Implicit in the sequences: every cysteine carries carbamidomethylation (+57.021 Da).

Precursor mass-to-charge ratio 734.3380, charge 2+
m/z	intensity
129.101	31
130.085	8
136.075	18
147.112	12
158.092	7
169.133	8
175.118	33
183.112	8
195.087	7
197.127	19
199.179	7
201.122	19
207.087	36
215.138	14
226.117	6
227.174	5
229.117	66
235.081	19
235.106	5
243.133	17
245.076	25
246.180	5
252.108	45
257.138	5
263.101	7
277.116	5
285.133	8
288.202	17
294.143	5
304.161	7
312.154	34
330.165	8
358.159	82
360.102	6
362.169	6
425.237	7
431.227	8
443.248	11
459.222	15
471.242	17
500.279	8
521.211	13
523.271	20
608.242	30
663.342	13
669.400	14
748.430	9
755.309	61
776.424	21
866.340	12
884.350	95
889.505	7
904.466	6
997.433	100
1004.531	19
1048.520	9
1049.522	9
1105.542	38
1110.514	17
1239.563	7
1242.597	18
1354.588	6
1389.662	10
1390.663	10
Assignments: 175.118 [y1 +R], 304.161 [y2 +E], 521.211 [y4 +GC], 608.242 [y5 +S], 755.309 [y6 +F], 884.350 [y7 +E], 997.433 [y8 +I], 1110.514 [y9 +I], 1239.563 [y10 +E], 1354.588 [y11 +D], 229.117 [b2 +LD], 358.159 [b3 +E], 471.242 [b4 +I], 158.092 [y1-17], 866.340 [y7-18], 201.122 [a2], 330.165 [a3], 443.248 [a4], 199.179 [int II-28], 215.138 [int EI-28], 227.174 [int II], 235.106 [int FS], 243.133 [int EI], 245.076 [int DE], 277.116 [int EF]
Plausible peptides:
* LDEIIEFSGCER, 0.99
Modifications: only the fixed ones | Molecular formula: C62H98N16O23S | Monoisotopic mass: 1466.6711 Da | Error: -6.6 ppm | Intensity explained: 55% | Backbone bonds with an ion: 10 of 11 | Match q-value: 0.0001 | Organism: Flavobacterium johnsoniae | Precursor neutral mass: 1466.661 Da | Residues whose order the peaks leave open: G9-C10

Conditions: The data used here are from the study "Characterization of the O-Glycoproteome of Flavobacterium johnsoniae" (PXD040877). The sample derives from Flavobacterium johnsoniae UW101. Conditions of this sample: strain: UW101; material: soluble fraction; extract: SDS-PAGE gel bands, trypsin digest. Proteolysis: trypsin. The peptides were measured on Orbitrap Fusion Lumos.